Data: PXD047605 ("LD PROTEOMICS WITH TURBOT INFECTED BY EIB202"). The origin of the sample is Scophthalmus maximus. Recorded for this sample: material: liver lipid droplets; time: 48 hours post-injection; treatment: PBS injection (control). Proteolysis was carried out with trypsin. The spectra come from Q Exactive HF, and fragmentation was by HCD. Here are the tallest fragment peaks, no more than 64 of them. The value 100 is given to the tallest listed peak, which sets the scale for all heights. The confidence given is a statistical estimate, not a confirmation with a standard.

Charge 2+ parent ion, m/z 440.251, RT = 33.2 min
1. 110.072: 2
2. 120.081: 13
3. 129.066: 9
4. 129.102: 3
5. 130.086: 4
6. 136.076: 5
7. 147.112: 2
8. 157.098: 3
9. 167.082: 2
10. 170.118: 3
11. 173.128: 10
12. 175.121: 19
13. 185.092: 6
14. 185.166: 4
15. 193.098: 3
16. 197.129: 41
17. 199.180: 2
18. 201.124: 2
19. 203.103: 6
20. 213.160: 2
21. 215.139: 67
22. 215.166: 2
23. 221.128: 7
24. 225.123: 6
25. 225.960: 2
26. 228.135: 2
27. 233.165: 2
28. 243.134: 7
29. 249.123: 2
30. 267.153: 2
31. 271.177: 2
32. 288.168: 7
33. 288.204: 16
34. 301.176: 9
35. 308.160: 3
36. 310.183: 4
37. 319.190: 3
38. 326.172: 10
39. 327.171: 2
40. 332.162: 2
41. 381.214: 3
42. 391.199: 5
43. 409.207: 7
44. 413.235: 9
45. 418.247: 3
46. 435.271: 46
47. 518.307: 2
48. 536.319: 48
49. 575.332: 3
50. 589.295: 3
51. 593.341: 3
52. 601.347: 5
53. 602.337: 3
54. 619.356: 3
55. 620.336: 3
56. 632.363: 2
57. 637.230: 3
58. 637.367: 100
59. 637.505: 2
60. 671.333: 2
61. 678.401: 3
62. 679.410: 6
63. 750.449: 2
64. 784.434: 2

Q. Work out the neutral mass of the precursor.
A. Multiplying (m/z − 1.00728) by 2 gives a neutral mass of 878.487 Da.

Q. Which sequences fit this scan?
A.
#1 EITTFLR (firm, 99%)

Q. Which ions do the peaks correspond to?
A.
ion	m/z
imm F	120.081
y1	175.121
internal TT-H2O	185.092
internal TT	203.103
a2	215.139
internal TF-CO	221.128
b2-H2O	225.123
b2	243.134
internal TF	249.123
y2-NH3	271.177
y2	288.204
y5-H2O++	310.183
y5++	319.190
b3-H2O	326.172
y3-NH3	418.247
y3	435.271
y4-H2O	518.307
y4	536.319
y5-H2O	619.356
y5-NH3	620.336
y5	637.367
y6	750.449